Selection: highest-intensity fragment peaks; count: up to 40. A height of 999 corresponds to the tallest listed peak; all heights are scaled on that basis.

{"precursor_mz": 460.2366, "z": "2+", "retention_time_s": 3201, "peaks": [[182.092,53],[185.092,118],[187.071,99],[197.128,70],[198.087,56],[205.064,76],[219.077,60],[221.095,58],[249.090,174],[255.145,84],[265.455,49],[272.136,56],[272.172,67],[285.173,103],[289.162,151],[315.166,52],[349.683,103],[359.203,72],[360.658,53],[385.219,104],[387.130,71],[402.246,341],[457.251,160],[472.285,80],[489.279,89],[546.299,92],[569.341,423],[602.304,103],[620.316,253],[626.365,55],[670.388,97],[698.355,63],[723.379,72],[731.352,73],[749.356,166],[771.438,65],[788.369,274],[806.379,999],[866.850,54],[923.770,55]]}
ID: IGEW(diox)INR
ID confidence: very likely
Mods: dioxidation on W4 | Elemental formula: C40H62N12O13 | Monoisotopic mass: 918.4559 Da | Intensity explained: 50% | Backbone bonds with an ion: 5 of 6 | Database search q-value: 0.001 | Source protein: Sulfite reductase, dissimilatory-type, beta subunit (dsrB-1, Q8KE39) | Location: 316-322 | Taxon: Chlorobaculum tepidum | Measured neutral mass: 918.459 Da | Order not fixed by the main ion series: N6-R7
Ion assignments:
m/z 289.162: y2
m/z 402.246: y3
m/z 620.316: y4
m/z 749.356: y5
m/z 806.379: y6
m/z 272.136: y2-NH3
m/z 385.219: y3-NH3
m/z 602.304: y4-H2O
m/z 731.352: y5-H2O
m/z 788.369: y6-H2O
m/z 187.071: internal GE

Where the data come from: Biological source: Chlorobaculum tepidum TLS. The sample: material: whole cell lysate; time: 40 hours post incubation. The enzyme used for digestion was trypsin. Ions fragmented via HCD.